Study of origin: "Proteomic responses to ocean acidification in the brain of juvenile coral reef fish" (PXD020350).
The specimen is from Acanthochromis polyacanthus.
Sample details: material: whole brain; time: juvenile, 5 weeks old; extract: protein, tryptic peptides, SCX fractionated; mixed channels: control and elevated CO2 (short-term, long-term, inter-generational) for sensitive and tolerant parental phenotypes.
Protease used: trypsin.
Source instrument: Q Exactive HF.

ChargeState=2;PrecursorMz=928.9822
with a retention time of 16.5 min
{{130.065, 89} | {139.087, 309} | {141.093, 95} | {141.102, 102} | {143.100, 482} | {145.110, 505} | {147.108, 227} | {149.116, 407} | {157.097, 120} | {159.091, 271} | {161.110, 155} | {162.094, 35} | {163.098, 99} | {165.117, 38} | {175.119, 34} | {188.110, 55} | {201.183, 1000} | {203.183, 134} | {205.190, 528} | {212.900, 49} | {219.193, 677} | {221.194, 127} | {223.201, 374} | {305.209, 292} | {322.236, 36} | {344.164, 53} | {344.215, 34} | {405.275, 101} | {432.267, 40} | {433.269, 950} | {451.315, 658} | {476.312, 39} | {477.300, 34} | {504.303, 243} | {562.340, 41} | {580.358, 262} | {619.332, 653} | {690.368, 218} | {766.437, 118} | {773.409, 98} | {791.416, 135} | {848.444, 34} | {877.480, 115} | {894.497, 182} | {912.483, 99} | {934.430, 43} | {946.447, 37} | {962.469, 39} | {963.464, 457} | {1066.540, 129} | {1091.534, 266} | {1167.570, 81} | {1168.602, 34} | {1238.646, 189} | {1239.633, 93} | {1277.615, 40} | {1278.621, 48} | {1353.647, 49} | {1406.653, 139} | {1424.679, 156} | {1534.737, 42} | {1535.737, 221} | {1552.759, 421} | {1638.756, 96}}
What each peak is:
451.315 y1 +K(itraq8)
580.358 y2 +E
766.437 y3 +W
894.497 y4 +Q
1066.540 y6 +GD
1353.647 y9 +DAT
1424.679 y10 +A
433.269 b1 +(itraq8)-Q
504.303 b2 +A
619.332 b3 +D
690.368 b4 +A
791.416 b5 +T
848.444 b6 +G
963.464 b7 +D
1091.534 b8 +Q
1277.615 b9 +W
1406.653 b10 +E
562.340 y2-18
877.480 y4-17
773.409 b5-18
946.447 b7-17
405.275 a1
476.312 a2
159.091 Imm-W
305.209 cleaved tag
1278.621 b9+i
Peptide: (itraq8)-QADATGDQWEK(itraq8)
Confidence in the match: 99%
PTMs: an iTRAQ 8-plex tag on the N-terminus and an iTRAQ 8-plex tag on K11; Error: -1.5 ppm; Explained intensity: 44%; Bonds covered: 10 of 10; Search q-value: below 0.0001; Measured neutral mass: 1855.950 Da